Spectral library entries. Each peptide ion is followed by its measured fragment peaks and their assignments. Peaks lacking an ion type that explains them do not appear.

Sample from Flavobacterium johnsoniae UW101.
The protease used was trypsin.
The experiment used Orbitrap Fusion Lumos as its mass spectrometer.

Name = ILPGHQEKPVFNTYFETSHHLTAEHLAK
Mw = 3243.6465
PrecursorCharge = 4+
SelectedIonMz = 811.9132
x = 169.133; int = 25; annotation = internal-PV-CO | x = 195.087; int = 11; annotation = internal-GH | x = 197.127; int = 15; annotation = internal-PV | x = 199.179; int = 100; annotation = a2 | x = 218.149; int = 34; annotation = y2 | x = 223.154; int = 10; annotation = internal-HL-CO | x = 227.174; int = 19; annotation = b2 | x = 251.149; int = 24; annotation = internal-HL | x = 266.123; int = 15; annotation = internal-HQ | x = 292.139; int = 31; annotation = internal-PGH |
x = 331.233; int = 20; annotation = y3 | x = 420.197; int = 28; annotation = internal-PGHQ | x = 423.234; int = 16; annotation = internal-HLTA | x = 468.290; int = 20; annotation = y4 | x = 549.239; int = 39; annotation = internal-PGHQE | x = 597.333; int = 9; annotation = y5 | x = 668.367; int = 10; annotation = y6 | x = 677.333; int = 51; annotation = internal-PGHQEK | x = 769.417; int = 41; annotation = y7 | x = 882.499; int = 48; annotation = y8 |
x = 892.436; int = 21; annotation = y15^2+ | x = 942.968; int = 9; annotation = y16^2+ | x = 991.465; int = 18; annotation = y17-NH3^2+ | x = 999.979; int = 12; annotation = y17^2+ | x = 1006.830; int = 9; annotation = y26^3+ | x = 1019.558; int = 41; annotation = y9 | x = 1073.512; int = 14; annotation = y18^2+ | x = 1156.616; int = 13; annotation = y10 | x = 1171.571; int = 17; annotation = y20^2+ | x = 1172.076; int = 30; annotation = y20^2+ iso1 |
x = 1235.616; int = 10; annotation = y21^2+ | x = 1243.646; int = 11; annotation = y11 | x = 1344.688; int = 12; annotation = y12 | x = 1473.733; int = 11; annotation = y13 | x = 1620.798; int = 10; annotation = y14
Posterior probability: 99%

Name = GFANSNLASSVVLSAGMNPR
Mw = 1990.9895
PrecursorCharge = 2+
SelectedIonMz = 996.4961
x = 175.118; int = 17; annotation = y1 | x = 177.101; int = 25; annotation = a2 | x = 185.128; int = 10; annotation = internal-LA | x = 202.081; int = 11; annotation = internal-NS | x = 205.096; int = 11; annotation = b2 | x = 255.144; int = 25; annotation = y2-NH3 | x = 272.171; int = 26; annotation = y2 | x = 276.134; int = 9; annotation = b3 | x = 345.177; int = 8; annotation = internal-ASSV | x = 369.186; int = 10; annotation = y3-NH3 |
x = 574.224; int = 11; annotation = b6-NH3 | x = 574.273; int = 19; annotation = y5 | x = 645.310; int = 19; annotation = y6 | x = 732.341; int = 46; annotation = y7 | x = 758.344; int = 7; annotation = b8-NH3 | x = 845.425; int = 41; annotation = y8 | x = 944.493; int = 65; annotation = y9 | x = 1043.565; int = 29; annotation = y10 | x = 1130.592; int = 44; annotation = y11 | x = 1199.611; int = 9; annotation = y12-H2O |
x = 1217.622; int = 87; annotation = y12 | x = 1270.652; int = 16; annotation = y13-H2O | x = 1288.659; int = 100; annotation = y13 | x = 1401.742; int = 20; annotation = y14 | x = 1515.797; int = 21; annotation = y15
Posterior probability: 99%

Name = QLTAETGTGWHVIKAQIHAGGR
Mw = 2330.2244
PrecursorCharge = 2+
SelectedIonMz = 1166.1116
x = 214.153; int = 12; annotation = a2 | x = 242.150; int = 13; annotation = b2 | x = 289.161; int = 18; annotation = y3 | x = 360.198; int = 17; annotation = y4 | x = 497.256; int = 43; annotation = y5 | x = 610.339; int = 20; annotation = y6 | x = 738.396; int = 35; annotation = y7 | x = 809.433; int = 49; annotation = y8 | x = 894.978; int = 22; annotation = y17^2+ | x = 937.528; int = 58; annotation = y9 |
x = 1045.538; int = 32; annotation = y20^2+ | x = 1050.611; int = 100; annotation = y10 | x = 1149.679; int = 52; annotation = y11 | x = 1157.598; int = 63; annotation = parent-NH3^2+ | x = 1286.736; int = 78; annotation = y12 | x = 1630.895; int = 17; annotation = y15 | x = 1687.891; int = 20; annotation = y16 | x = 1688.895; int = 23; annotation = y16 iso1
Posterior probability: 99%

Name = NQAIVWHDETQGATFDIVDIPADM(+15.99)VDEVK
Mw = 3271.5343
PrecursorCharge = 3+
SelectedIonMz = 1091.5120
x = 201.122; int = 14; annotation = internal-DI-CO | x = 226.081; int = 17; annotation = b2-NH3 | x = 229.117; int = 7; annotation = internal-DI | x = 230.112; int = 8; annotation = internal-TQ | x = 243.107; int = 66; annotation = b2 | x = 246.180; int = 8; annotation = y2 | x = 263.101; int = 9; annotation = internal-FD | x = 284.123; int = 14; annotation = internal-PAD | x = 297.117; int = 12; annotation = b3-NH3 | x = 314.144; int = 72; annotation = b3 |
x = 328.185; int = 11; annotation = internal-DIV | x = 364.148; int = 30; annotation = internal-TFD | x = 427.228; int = 27; annotation = b4 | x = 431.157; int = 17; annotation = internal-PADM(+15.99) | x = 443.212; int = 8; annotation = internal-DIVD | x = 490.248; int = 16; annotation = y4 | x = 510.236; int = 11; annotation = y9^2+ | x = 526.296; int = 9; annotation = b5 | x = 530.226; int = 15; annotation = internal-PADM(+15.99)V | x = 589.317; int = 8; annotation = y5 |
x = 645.250; int = 18; annotation = internal-PADM(+15.99)VD | x = 672.353; int = 18; annotation = y6-CH4SO | x = 736.351; int = 9; annotation = y6 | x = 787.377; int = 9; annotation = y7-CH4SO | x = 849.432; int = 10; annotation = b7 | x = 851.381; int = 8; annotation = y7 | x = 955.466; int = 100; annotation = y9-CH4SO | x = 964.456; int = 9; annotation = b8 | x = 1019.464; int = 90; annotation = y9 | x = 1068.549; int = 15; annotation = y10-CH4SO |
x = 1093.500; int = 17; annotation = b9 | x = 1132.546; int = 12; annotation = y10 | x = 1183.575; int = 22; annotation = y11-CH4SO | x = 1194.548; int = 14; annotation = b10 | x = 1247.572; int = 24; annotation = y11 | x = 1282.642; int = 16; annotation = y12-CH4SO | x = 1304.590; int = 7; annotation = b11-H2O | x = 1305.587; int = 8; annotation = b11-NH3 | x = 1322.600; int = 16; annotation = b11 | x = 1323.604; int = 18; annotation = b11 iso1 |
x = 1346.636; int = 12; annotation = y12 | x = 1379.620; int = 8; annotation = b12 | x = 1450.658; int = 14; annotation = b13 | x = 1533.696; int = 7; annotation = b14-H2O
Posterior probability: 99%